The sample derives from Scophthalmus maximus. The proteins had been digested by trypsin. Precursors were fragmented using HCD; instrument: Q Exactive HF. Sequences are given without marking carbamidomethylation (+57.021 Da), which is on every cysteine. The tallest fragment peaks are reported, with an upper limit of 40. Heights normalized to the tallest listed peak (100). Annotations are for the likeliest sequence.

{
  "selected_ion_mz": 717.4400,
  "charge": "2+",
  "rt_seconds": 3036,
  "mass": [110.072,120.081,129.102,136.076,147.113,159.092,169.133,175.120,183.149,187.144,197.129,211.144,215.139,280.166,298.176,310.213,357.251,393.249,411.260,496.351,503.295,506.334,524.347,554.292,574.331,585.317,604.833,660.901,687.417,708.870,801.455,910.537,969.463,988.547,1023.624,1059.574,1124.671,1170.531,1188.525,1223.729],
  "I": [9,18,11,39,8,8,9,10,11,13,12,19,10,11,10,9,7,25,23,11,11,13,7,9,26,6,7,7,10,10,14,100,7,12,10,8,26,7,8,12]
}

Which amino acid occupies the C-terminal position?
Lysine, written K.

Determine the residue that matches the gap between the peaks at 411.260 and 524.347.
Observed 113.087, residue mass 113.084, matched to leucine or isoleucine (L/I).

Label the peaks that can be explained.
ion	m/z
y1-H2O	129.102
y1	147.113
int. PV-CO	169.133
a2	183.149
int. PV	197.129
b2	211.144
int. PVT-H2O	280.166
int. PVT	298.176
b3	310.213
y3	357.251
b4-H2O	393.249
b4	411.260
a5	496.351
b5-H2O	506.334
b5	524.347
int. PVQTQ	554.292
y12 2+	660.901
y8	910.537
y9	1023.624
y10	1124.671
y11	1223.729

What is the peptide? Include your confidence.
LPVTIPVQTQPLK
Reliability: almost certain
Further peaks fit a co-eluting peptide: LTLDAGHDDSYYNLAQSLR (3+, m/z 718.01): y1 175.120, b2 215.139, y4 503.295, y5 574.331, y6 687.417, y7 801.455, b11 1188.525